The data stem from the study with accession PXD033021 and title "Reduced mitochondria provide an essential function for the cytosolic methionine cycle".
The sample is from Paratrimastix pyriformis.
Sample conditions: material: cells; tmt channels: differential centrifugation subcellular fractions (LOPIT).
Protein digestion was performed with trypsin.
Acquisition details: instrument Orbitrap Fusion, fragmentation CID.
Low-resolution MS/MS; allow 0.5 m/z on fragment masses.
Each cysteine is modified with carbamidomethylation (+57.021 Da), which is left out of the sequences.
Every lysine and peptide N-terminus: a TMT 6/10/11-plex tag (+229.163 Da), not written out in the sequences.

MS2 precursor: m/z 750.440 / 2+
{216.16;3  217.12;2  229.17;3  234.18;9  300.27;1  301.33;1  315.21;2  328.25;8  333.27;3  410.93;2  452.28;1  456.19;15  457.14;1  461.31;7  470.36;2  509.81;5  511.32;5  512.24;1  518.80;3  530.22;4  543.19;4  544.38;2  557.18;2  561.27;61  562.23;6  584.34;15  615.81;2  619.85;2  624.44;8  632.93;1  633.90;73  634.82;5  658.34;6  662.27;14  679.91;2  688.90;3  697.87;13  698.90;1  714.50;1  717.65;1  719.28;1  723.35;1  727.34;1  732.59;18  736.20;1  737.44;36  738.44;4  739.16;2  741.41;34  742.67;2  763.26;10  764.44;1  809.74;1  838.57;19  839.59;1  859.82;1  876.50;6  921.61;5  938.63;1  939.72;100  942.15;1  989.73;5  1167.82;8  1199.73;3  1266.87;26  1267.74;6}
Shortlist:
1. APILITTPMVQS (0.99)
PTMs: only the fixed ones
Formula: C65[13C]4H119N14[15N]O19S
Backbone bonds with an ion: 8 of 11
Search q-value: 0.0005
Precursor neutral mass: 1498.865 Da
Specificity: one end was not made by the enzyme
Order taken from the database: P2-I3, P8-M9, Q11-S12
Ion assignments: 939.72 b7, 561.27 y5, 737.44 b5, 741.41 precursor-H2O 2+, 1266.87 b10, 838.57 b6, 662.27 y6, 763.26 y7, 234.18 y2, 624.44 b4, 1167.82 b9, 562.23 y5 M+1, 1267.74 b10 M+1, 876.50 y8, 511.32 b3, 921.61 b7-H2O, 989.73 y9, 738.44 b5 M+1, 543.19 y5-H2O, 333.27 y3, 216.16 y2-H2O, 1199.73 y11, 544.38 y5-H2O M+1, 512.24 b3 M+1, 839.59 b6 M+1, 764.44 y7 M+1